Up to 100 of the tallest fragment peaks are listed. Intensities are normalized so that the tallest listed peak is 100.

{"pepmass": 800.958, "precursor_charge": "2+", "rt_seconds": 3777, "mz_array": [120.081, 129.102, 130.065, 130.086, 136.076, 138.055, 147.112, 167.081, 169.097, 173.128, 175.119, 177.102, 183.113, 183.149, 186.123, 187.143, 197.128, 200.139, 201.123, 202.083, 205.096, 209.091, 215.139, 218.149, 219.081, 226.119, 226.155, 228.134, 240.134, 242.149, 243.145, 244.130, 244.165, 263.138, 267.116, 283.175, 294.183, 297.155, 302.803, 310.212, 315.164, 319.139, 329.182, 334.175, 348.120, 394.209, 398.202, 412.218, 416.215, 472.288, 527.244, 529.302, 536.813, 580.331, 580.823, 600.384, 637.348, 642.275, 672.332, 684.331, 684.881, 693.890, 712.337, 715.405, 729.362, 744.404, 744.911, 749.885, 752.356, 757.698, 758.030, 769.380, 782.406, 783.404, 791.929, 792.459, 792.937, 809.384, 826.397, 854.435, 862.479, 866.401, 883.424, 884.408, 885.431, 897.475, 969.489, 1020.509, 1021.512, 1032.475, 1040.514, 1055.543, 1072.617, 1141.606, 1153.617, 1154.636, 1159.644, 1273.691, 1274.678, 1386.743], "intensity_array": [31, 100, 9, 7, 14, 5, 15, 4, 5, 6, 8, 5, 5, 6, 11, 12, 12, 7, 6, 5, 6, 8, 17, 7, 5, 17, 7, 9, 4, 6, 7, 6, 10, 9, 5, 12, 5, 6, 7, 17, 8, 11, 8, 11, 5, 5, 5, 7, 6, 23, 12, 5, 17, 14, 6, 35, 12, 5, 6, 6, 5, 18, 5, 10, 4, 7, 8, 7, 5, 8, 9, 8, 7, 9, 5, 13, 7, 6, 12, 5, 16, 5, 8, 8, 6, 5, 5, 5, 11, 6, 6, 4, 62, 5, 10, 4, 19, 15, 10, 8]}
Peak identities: 175.119 [y1 +R] | 472.288 [y4 +PLS] | 600.384 [y5 +K] | 715.405 [y6 +D] | 862.479 [y7 +F] | 1072.617 [y9 +PI] | 536.813 [y9²⁺] | 1159.644 [y10 +S] | 580.331 [y10²⁺] | 1273.691 [y11 +N] | 637.348 [y11²⁺] | 693.890 [y12²⁺ +L] | 215.139 [b2 +LT] | 529.302 [b5 +LNS] | 684.881 [y12-H2O²⁺] | 197.128 [b2-H2O] | 310.212 [b3-H2O] | 187.143 [a2] | 297.155 [internal LNS-H2O] | 315.164 [internal LNS] | 329.182 [internal TLN] | 412.218 [internal LNSP] | 416.215 [internal TLNS] | 120.081 [imm F]
Leading candidate: LTLNSPIFDKPLSR, 0.99
PTMs: none
Calculated mass: 1599.8984 Da
Cleavages seen: 9 of 13
From protein: Cyclin-dependent kinase 16 (Cdk16, Q04735)
Species: Mus musculus
Neutral mass: 1599.901 Da
Order not shown by the fragments: L1-T2, P6-I7, P11-S13

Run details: The material is from Mus musculus. Sample conditions: strain: NRAS-mutated mouse melanoma cells; material: cultured melanoma cells; medium: HAM F-12 with 10% fetal bovine serum; extract: anti-ARAF immunoprecipitation, on-bead tryptic digest. Digestion was done with trypsin. Spectra from Q Exactive HF-X, fragmentation method HCD.